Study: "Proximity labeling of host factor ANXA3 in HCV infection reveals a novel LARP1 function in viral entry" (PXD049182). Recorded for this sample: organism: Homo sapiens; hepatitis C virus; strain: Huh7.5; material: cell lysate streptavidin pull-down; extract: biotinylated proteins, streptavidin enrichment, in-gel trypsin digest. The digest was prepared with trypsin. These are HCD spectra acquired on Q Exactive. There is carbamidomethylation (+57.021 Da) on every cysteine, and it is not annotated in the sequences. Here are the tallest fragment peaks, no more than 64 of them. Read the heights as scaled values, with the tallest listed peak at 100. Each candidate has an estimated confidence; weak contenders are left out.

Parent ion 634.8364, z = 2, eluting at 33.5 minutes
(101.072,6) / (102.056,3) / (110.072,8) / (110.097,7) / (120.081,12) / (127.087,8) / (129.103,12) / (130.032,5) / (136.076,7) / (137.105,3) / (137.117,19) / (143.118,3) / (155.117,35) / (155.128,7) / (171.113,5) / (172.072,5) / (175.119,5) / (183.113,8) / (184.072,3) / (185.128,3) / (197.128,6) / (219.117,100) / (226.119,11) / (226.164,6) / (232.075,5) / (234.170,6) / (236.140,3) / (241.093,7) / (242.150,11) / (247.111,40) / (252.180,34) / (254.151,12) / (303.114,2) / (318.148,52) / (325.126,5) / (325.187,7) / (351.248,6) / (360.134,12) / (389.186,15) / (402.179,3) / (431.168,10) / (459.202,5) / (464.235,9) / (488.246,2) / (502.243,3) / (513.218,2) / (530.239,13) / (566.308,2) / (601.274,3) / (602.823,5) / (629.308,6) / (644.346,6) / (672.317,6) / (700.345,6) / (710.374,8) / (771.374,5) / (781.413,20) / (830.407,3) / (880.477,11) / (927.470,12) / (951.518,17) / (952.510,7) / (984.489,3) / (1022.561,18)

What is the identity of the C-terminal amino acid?
Lysine, symbol K.

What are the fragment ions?
ion	m/z
Q immonium	101.07
y(1)-18	137.12
int. VA-28	143.12
y(1)	155.13
int. VA	171.11
b(2)-64	183.11
int. VP	197.13
a(2)	219.12
int. AC	232.08
y(2)-18	234.17
int. VAA	242.15
b(2)	247.11
y(2)	252.18
b(3)-64	254.15
int. ACA	303.11
b(3)	318.15
b(4)-64	325.19
y(3)	351.25
int. CAQ	360.13
b(4)	389.19
int. AVAC	402.18
int. ACAQ	431.17
int. CAQV	459.20
y(6)	710.37
y(7)	781.41
y(8)	880.48
y(9)	951.52
y(10)	1022.56

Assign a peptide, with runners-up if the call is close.
M(+15.99)VAAVACAQVPK(+8.01) 99%

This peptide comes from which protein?
Methylcrotonoyl-CoA carboxylase beta chain, mitochondrial (MCCC2, Q9HCC0, Homo sapiens), residues 425 to 436.

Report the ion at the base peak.
The m/z 219.117 peak is a(2), meaning the first 2 residues (MV), charge 1+, minus CO.